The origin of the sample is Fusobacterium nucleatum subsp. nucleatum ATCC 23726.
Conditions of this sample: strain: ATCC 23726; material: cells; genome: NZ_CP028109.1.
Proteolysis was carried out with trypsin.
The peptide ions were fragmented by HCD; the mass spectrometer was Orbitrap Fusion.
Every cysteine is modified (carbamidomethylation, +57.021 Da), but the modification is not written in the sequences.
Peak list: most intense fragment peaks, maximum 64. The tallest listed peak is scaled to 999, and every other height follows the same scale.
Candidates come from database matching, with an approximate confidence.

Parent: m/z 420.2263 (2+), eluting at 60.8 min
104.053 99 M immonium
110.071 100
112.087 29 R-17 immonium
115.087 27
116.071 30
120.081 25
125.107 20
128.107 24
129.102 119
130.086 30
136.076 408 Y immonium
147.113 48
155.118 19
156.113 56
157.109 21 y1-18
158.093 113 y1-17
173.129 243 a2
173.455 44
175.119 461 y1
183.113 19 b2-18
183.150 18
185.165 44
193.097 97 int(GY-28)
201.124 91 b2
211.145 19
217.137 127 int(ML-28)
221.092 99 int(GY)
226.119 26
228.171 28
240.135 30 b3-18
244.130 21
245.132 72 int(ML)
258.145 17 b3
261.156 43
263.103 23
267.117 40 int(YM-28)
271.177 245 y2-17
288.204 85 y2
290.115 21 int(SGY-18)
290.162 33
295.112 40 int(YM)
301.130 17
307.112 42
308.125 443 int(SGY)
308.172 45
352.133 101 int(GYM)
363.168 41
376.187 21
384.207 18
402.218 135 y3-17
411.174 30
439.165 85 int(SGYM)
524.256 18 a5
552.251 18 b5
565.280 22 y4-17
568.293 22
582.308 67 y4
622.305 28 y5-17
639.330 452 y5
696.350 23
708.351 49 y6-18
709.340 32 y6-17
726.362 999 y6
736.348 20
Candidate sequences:
  ISGYMLR, probability 99%
Elemental formula: C37H62N10O10S; Theoretical neutral mass: 838.4371 Da; Intensity explained: 82%; Bond coverage: 5 of 6; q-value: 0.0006; Protein: Phosphoglucosamine mutase (glmM, Q8R6A7); Protein positions: 54-60; Organism: Fusobacterium nucleatum; Order not fixed by the main ion series: Y4-M5